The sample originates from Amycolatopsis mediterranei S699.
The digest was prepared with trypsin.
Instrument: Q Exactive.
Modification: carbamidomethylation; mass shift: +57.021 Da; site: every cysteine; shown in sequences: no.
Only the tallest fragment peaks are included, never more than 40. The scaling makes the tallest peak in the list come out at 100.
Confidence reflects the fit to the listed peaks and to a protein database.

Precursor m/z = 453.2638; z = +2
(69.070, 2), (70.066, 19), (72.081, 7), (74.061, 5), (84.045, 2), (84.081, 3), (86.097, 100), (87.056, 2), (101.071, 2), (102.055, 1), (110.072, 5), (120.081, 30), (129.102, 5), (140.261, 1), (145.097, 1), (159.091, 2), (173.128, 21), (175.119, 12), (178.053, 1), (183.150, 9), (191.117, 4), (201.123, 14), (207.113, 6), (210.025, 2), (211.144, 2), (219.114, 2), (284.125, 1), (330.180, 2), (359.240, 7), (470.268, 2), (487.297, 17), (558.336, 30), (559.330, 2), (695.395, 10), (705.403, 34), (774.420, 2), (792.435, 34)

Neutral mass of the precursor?
Evaluating 2 × (m/z − 1.00728) gives 904.513 Da.

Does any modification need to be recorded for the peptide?
No, there is none to report.

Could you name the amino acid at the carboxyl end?
Residue: arginine (R).

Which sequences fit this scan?
ISFAQALR (confidence 99%)

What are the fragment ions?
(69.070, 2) [?], (70.066, 19) [?], (72.081, 7) [?], (74.061, 5) [?], (84.045, 2) [imm(Q-NH3)], (84.081, 3) [?], (86.097, 100) [imm(L/I)], (87.056, 2) [?], (101.071, 2) [imm(Q)], (102.055, 1) [?], (110.072, 5) [?], (120.081, 30) [imm(F)], (129.102, 5) [?], (140.261, 1) [?], (145.097, 1) [?], (159.091, 2) [?], (173.128, 21) [a2], (175.119, 12) [y1], (178.053, 1) [?], (183.150, 9) [?], (191.117, 4) [int(FA-CO)], (201.123, 14) [b2], (207.113, 6) [?], (210.025, 2) [?], (211.144, 2) [?], (219.114, 2) [int(FA)], (284.125, 1) [?], (330.180, 2) [b3-H2O], (359.240, 7) [y3], (470.268, 2) [y4-NH3], (487.297, 17) [y4], (558.336, 30) [y5], (559.330, 2) [?], (695.395, 10) [?], (705.403, 34) [y6], (774.420, 2) [y7-H2O], (792.435, 34) [y7]

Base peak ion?
The peak at m/z 86.097 is assigned to imm(L/I), which represents the immonium ion of leucine or isoleucine.

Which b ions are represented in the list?
b2.